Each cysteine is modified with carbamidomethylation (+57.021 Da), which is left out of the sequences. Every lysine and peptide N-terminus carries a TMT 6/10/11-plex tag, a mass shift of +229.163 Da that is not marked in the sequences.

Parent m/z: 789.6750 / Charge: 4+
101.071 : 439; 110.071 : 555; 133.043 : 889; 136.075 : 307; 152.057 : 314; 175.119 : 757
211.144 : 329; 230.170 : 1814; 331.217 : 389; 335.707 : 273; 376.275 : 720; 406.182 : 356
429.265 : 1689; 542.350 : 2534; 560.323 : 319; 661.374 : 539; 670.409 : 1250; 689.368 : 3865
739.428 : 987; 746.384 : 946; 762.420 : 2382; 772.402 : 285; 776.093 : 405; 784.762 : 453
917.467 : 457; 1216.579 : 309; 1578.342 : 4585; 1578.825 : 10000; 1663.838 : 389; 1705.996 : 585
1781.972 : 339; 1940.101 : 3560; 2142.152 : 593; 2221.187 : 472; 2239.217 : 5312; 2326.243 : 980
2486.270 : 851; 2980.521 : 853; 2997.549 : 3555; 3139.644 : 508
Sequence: AGALQCSPSDAYTKKELIECAR (confidence 0.90)
Elemental formula: C127[13C]12H230N33[15N]3O42S2
Mass error: -0.5 ppm
Share of listed intensity explained: 50%
Protein: Talin-1 (TLN1, Q9Y490)
Order not fixed by the main ion series: A1-A3, S9-D10, A11-Y12, T13-E19, C20-A21
Interpreted peaks: y1+ at 175.119; y3+ at 406.182; y10+ at 1705.996; y12+ at 1940.101; y14+ at 2142.152; y15+ at 2239.217; y16+ at 2326.243; y16+++ at 776.093; y17+ at 2486.270; b3+ at 429.265; b4+ at 542.350; b5+ at 670.409; b7+ at 917.467; b10+ at 1216.579; y15-H2O+ at 2221.187; p++ at 1578.342; Q immonium at 101.071; C(cam) immonium at 133.043; Y immonium at 136.075; cleaved tag at 230.170

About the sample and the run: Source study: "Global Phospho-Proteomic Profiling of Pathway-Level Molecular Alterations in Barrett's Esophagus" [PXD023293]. Sample from Homo sapiens. Sample details: material: esophageal biopsy; multiplexed: Barrett's esophagus, paired adjacent normal and non-Barrett's control biopsies. Digestion of the proteins employed trypsin. Recorded on Q Exactive HF-X. Fragment m/z values are singly charged equivalents where a charge could be assigned, and as recorded otherwise.